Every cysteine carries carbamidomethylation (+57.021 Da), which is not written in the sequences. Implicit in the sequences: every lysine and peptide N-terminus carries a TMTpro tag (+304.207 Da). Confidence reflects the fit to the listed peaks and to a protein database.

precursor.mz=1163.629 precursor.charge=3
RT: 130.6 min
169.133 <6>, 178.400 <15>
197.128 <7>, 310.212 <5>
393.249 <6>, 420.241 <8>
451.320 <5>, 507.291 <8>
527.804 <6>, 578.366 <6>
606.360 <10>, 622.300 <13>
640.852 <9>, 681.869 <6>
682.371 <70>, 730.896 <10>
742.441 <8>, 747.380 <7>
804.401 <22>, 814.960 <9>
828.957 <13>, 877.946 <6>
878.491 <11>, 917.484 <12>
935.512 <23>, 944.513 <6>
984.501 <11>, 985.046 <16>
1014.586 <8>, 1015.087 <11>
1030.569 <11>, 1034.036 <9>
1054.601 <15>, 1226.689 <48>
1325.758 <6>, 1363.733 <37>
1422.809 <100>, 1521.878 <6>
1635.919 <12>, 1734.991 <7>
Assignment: DSDKPET[+79.9663]PPVVNVPVPVLIGPISGMSR
Confidence: 99%
Competing matches: none close
Mods: phosphorylation on T7; Calculated monoisotopic mass: 3487.8647 Da; Matched intensity: 91%; Backbone bonds with an ion: 15 of 26; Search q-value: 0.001; Protein: Protein MON2 homolog (MON2, Q7Z3U7); Protein positions: 1181-1207; Precursor neutral mass: 3487.865 Da; Order not shown by the fragments: S2-D3, P5-E6, P8-V10, P16-V17, P21-R27
Explained peaks: 169.133 [int PV-CO], 197.128 [int PV], 310.212 [int PVL], 393.249 [int PPVV], 420.241 [b1+], 507.291 [int PPVVN], 527.804 [b4++], 606.360 [int PPVVNV], 622.300 [b3+], 640.852 [b6++], 682.371 [b7-H3PO4++], 730.896 [b8-H3PO4++], 747.380 [y7+], 804.401 [y8+], 828.957 [b10-H3PO4++], 877.946 [b10++], 878.491 [b11-H3PO4++], 917.484 [y9+], 935.512 [b12-H3PO4++], 984.501 [b12++], 985.046 [b13-H3PO4++], 1014.586 [y20++], 1015.087 [y20++ isotope], 1030.569 [y10+], 1034.036 [b13++], 1054.601 [b4+], 1226.689 [y12+], 1325.758 [y13+], 1363.733 [b7-H3PO4+], 1422.809 [y14+], 1521.878 [y15+], 1635.919 [y16+], 1734.991 [y17+]

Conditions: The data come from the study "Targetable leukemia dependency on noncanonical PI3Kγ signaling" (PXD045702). The sample was obtained from Homo sapiens. Sample conditions: extract: phosphopeptide enrichment (Fe-NTA). Proteolysis was carried out with trypsin. Run on Orbitrap Fusion Lumos, fragmented with HCD.